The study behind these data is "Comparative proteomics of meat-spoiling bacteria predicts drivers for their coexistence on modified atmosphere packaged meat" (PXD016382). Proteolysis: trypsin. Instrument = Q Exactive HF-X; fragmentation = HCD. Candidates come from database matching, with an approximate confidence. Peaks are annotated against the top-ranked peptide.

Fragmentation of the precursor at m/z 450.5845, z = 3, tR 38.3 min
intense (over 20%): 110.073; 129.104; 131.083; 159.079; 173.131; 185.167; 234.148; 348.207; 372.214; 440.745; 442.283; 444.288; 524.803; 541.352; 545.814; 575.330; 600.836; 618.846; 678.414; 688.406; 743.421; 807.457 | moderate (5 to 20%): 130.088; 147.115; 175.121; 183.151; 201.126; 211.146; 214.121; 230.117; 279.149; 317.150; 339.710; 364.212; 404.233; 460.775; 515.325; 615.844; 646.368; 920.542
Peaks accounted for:
- y1, 147.115
- y2, 234.148
- y4, 444.288
- y5, 515.325
- y6, 646.368
- y7, 743.421
- y7^2, 372.214
- y8^2, 440.745
- y10^2, 545.814
- y10^3, 364.212
- b2, 159.079
- y1-H2O, 129.104
- y1-NH3, 130.088
- y12-H2O^2, 615.844
- a2, 131.083
- internal PIH, 348.207
- immonium H, 110.073
Assignment: TGTPIHPMAPLSK
Confidence: near certain
PTMs: none | Molecular formula: C60H100N16O17S | Bonds covered: 9 of 12 | Order not shown by the fragments: T1-G2, P4-I5, P10-L11
Another precursor seems to contribute: ISTGAIEHVPVAR [z=3] - y1 175.121, b2 201.126, y4 442.283, y5 541.352, y6 678.414, y7 807.457, y8 920.542